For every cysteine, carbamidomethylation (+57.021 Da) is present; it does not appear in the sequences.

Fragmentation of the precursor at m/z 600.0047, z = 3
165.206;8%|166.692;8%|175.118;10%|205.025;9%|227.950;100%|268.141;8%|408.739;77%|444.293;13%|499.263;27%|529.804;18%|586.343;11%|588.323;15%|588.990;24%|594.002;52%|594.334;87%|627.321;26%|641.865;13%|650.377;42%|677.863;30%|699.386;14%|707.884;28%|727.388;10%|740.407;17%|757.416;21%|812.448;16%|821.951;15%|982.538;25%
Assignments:
y1	175.12
y4	444.29
y7^2	408.74
y9^2	529.80
y10^2	586.34
y11^2	650.38
y12^2	707.88
y13^2	757.42
b4	499.26
b5	627.32
b6	740.41
b8	982.54
b11^2	677.86
b12^2	727.39
b14^2	812.45
y11-NH3^2	641.87
y12-NH3^2	699.39
b2-NH3	268.14
prec-H2O^3	594.00
prec-NH3^3	594.33
Candidate peptides:
1. QRVDQILETRDVIGR (confidence 99%)
Error: +3.7 ppm

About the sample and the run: The study's record names Mus musculus and Heterocephalus glaber. Recorded for this sample: extract: in-gel tryptic digest. The sample was digested using trypsin. Instrument: Orbitrap Exploris 480 (fragmentation by HCD).